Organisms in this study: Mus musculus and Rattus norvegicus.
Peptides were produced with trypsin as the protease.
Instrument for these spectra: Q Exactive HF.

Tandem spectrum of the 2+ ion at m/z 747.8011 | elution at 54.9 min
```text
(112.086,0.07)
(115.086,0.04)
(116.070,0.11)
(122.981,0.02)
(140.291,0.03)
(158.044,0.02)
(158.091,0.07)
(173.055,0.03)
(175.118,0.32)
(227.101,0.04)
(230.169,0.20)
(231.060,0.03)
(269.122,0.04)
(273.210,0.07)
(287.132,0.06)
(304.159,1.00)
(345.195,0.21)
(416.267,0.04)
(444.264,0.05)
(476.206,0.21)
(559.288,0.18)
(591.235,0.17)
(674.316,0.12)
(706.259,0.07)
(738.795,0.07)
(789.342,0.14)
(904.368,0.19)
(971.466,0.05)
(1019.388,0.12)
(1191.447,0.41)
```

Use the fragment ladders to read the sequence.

The precursor's neutral mass is 1493.588 Da, given m/z 747.8011 and charge 2+.

We read the y series from the C-terminus, starting from water plus a proton (19.018):
y1 175.118: +156.100 = R
y2 304.159: +129.041 = E
y4 476.206: +172.047 = possibly D + G (order not shown)
y5 591.235: +115.029 = D
y6 706.259: +115.024 = D
From the final y ion to the whole peptide (MH+): 788.34 = residues left unassigned

The b series is read from the N-terminus and starts from a proton (1.007):
b1 345.195: +344.188 = D with the terminal +229.16
b2 444.264: +99.069 = V
b3 559.288: +115.024 = D
b4 674.316: +115.028 = D
b5 789.342: +115.026 = D
b6 904.368: +115.026 = D
b7 1019.388: +115.020 = D
b9 1191.447: +172.059 = possibly D + G (order not shown)
Last b -> MH+ - H2O (whole peptide): 285.14 = possibly E + R, or V + W (order not shown)

From these steps alone: (tmt)-DVDDDDD{172.059}ER.

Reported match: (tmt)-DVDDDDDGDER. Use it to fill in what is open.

172.059 Da is GD, whose residues add up to 172.048.
The whole peptide comes to 1493.596 Da, against 1493.588 measured.

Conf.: 0.99
Peak assignments: imm. R-NH3 = 112.086; y1-NH3 = 158.091; int(DG) = 173.055; y1 = 175.118; whole tag = 230.169; int(DD) = 231.060; y2-NH3 = 287.132; y2 = 304.159; b1 = 345.195; a2 = 416.267; b2 = 444.264; y4 = 476.206; b3 = 559.288; y5 = 591.235; b4 = 674.316; y6 = 706.259; parent-H2O(2+) = 738.795; b5 = 789.342; b6 = 904.368; b7 = 1019.388; b9 = 1191.447